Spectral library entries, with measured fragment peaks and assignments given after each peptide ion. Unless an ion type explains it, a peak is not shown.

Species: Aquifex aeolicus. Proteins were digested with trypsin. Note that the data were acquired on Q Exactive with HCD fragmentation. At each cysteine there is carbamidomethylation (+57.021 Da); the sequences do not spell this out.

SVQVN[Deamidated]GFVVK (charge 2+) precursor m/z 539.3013
159.113 100 a2
187.108 31 b2
246.181 13 y2
315.166 17 b3
320.124 6 int N[Deamidated]GF
332.688 5 y6^2
345.250 8 y3
419.192 13 int VN[Deamidated]GF
492.322 3 y4
549.340 15 y5
664.367 60 y6
763.434 42 y7
874.470 28 y8-17
891.496 20 y8
Conf.: very high

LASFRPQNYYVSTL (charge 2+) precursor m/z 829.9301
157.133 11 a2
161.092 19 int ST-28
171.076 10 int ST-18
185.128 16 b2
187.107 7 int VS
189.087 57 int ST
215.139 27 y2-18
226.119 5 int PQ
233.149 53 y2
235.144 9 int YV-28
244.165 8 a3
263.138 9 int YV
272.160 5 b3
299.139 5 int YY-28
302.170 20 y3-18
320.181 17 y3
327.133 8 int YY
441.176 7 int NYY
457.747 12 b8^2
530.273 6 b9-18^2
530.769 8 b9-17^2
539.276 65 b9^2
575.331 25 b5
611.804 5 b10-18^2
612.295 7 b10-17^2
620.810 29 b10^2
670.343 6 b11^2
705.351 5 b12-17^2
800.440 9 b7
914.483 35 b8
1049.551 17 a9
1077.547 79 b9
1212.612 28 a10
1240.609 100 b10
1311.682 63 a11
1339.676 83 b11
1408.696 14 b12-18
1426.716 28 b12
1474.733 6 y12
Conf.: very high